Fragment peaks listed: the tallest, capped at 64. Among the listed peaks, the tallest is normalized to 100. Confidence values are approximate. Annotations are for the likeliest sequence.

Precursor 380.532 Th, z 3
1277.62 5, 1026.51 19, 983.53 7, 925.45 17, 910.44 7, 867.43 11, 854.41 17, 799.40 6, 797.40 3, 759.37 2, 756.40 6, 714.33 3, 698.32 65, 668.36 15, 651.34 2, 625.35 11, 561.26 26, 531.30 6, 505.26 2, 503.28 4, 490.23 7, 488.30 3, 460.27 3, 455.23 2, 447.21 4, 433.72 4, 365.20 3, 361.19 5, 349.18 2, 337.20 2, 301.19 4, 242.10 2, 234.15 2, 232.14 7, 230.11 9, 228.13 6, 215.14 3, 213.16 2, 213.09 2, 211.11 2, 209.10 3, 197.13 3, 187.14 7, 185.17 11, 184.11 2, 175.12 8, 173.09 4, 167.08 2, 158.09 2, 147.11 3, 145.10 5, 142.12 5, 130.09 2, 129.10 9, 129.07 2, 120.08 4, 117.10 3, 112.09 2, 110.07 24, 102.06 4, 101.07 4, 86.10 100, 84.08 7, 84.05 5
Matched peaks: 175.12 (y1); 232.14 (y2); 361.19 (y3); 490.23 (y4); 561.26 (y5); 698.32 (y6); 797.40 (y7); 854.41 (y8); 925.45 (y9); 1026.51 (y10); 215.14 (b2); 158.09 (y1-17); 197.13 (b2-18); 187.14 (a2); 101.07 (internal AG-28); 129.07 (internal AG); 145.10 (internal TA-28); 173.09 (internal TA); 209.10 (internal HA); 228.13 (internal AGV); 230.11 (internal TAG); 365.20 (internal AGVH); 84.05 (immonium E-18); 86.10 (immonium L/I); 102.06 (immonium E); 110.07 (immonium H); 112.09 (immonium R-17)
Suggested sequence: ITAGVHAEEGR
Probability correct: 99%
Mods: none
Theoretical neutral mass: 1138.5731 Da
Matched intensity: 69%
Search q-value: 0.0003
Neutral mass: 1138.574 Da
Residues whose order the peaks leave open: none

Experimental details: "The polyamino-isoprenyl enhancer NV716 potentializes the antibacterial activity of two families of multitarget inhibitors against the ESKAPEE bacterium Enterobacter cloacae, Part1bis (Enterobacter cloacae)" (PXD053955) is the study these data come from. Sample organism: Enterobacter cloacae. Conditions of this sample: strain: ATCC 23355; material: cell lysate; extract: streptavidin enrichment of click-labelled proteins. Proteolytic enzyme: trypsin. Mass spectrometer used: Q Exactive Plus. The software merged each recognised isotope cluster into one peak at charge 1.